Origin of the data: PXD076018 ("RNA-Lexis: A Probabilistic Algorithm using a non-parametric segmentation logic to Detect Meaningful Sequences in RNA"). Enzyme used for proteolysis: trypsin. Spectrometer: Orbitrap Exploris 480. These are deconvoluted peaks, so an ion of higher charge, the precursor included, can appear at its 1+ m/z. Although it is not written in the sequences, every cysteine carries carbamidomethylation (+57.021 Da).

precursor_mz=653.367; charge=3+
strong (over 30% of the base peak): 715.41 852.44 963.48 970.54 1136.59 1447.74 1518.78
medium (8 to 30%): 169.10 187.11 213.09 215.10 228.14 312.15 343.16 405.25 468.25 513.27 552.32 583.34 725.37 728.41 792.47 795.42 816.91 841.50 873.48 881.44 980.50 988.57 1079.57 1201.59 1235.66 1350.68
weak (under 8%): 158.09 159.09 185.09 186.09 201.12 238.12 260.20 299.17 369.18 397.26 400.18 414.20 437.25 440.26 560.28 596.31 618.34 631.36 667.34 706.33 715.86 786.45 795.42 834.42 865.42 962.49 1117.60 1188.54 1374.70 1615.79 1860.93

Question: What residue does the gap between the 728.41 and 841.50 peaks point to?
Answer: The two peaks differ by 113.09; this matches leucine or isoleucine (L/I), residue mass 113.08.

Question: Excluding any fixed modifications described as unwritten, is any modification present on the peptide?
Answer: No modification to report.

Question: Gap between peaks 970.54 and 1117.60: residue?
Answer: Spacing 147.06 -> phenylalanine (F), residue mass 147.07.

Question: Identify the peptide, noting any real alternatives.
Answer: LSHVPPPLFPSAPATLASR [0.99]

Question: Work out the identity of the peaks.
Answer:
y10	970.54
y7	715.41
y9	873.48
internal PPPL	405.25
b9	988.57
b8	841.50
internal PPPLF	552.32
b7	728.41
b2	201.12
b6	631.36
y8	786.45
y1-NH3	158.09
y11	1117.60
b4	437.25